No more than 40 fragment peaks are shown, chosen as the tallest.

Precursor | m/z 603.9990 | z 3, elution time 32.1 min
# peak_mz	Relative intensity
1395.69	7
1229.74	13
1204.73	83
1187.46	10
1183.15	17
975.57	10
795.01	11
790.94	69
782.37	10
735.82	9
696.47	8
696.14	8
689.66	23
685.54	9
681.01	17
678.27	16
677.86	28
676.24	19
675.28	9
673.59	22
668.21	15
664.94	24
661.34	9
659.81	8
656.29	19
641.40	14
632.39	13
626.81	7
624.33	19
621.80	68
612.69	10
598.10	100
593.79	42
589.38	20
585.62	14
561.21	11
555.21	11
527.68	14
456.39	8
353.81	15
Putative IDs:
- TKPHVNVGTIGHIDHGK	firm, 99%
Mods: none
Elemental formula: C79H128N26O23
Intensity explained: 43%
Cleavages seen: 6 of 16
From protein: Elongation factor Tu (tuf, A0A975BGK9)
Matched peaks: {"y4": 456.39, "y6²⁺": 353.81, "y12²⁺": 624.33, "y15²⁺": 790.94, "y15³⁺": 527.68, "b12²⁺": 621.80, "b13²⁺": 677.86, "b14²⁺": 735.82, "y13-H2O²⁺": 664.94, "b15-H2O²⁺": 795.01, "parent-H2O³⁺": 598.10}

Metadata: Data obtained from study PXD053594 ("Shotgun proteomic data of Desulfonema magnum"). Organism of origin: Desulfonema magnum str. Montpellier. Recorded for this sample: material: cells; medium: benzoate; extract: whole-cell lysate, in-solution tryptic digest (shotgun). The proteins underwent trypsin digestion. The peptides were measured on Bruker Daltonics amaZon series. Fragments were measured at unit resolution, so match them within 0.5 m/z.